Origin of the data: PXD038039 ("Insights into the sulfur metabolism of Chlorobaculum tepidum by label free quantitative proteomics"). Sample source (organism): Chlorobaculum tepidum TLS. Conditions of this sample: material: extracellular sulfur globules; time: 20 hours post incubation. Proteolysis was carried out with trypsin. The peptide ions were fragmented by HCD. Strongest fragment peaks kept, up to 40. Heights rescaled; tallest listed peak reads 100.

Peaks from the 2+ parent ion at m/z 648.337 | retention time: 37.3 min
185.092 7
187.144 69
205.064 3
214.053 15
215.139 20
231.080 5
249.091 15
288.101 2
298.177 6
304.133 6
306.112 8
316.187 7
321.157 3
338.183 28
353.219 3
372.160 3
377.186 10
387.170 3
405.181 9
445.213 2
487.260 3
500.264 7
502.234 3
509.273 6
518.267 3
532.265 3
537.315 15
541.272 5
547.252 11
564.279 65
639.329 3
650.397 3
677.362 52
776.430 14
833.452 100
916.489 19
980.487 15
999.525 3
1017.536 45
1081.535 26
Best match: TITM[Oxidation]GVLPEYR (0.99)
Chemical formula: C57H94N14O18S; Matched intensity: 88%; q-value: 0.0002; Protein's organism: Chlorobaculum tepidum; Neutral mass: 1294.659 Da; Order not shown by the fragments: T1-I2, P8-E9, Y10-R11
Peak annotations: 187.14: a2; 205.06: internal-M[Oxidation]G; 215.14: b2; 231.08: internal-TM[Oxidation]-H2O; 249.09: internal-TM[Oxidation]; 288.10: internal-TM[Oxidation]G-H2O; 298.18: b3-H2O; 304.13: internal-M[Oxidation]GV; 306.11: internal-TM[Oxidation]G; 316.19: b3; 321.16: y2-NH3; 338.18: y2; 405.18: internal-TM[Oxidation]GV; 445.21: b4-H2O; 502.23: b5-H2O; 509.27: y9-CH4SO^2; 532.27: y9-H2O^2; 541.27: y9^2; 547.25: y4-NH3; 564.28: y4; 639.33: p-H2O^2; 677.36: y5; 776.43: y6; 833.45: y7; 916.49: y8-CH4SO; 980.49: y8; 1017.54: y9-CH4SO; 1081.54: y9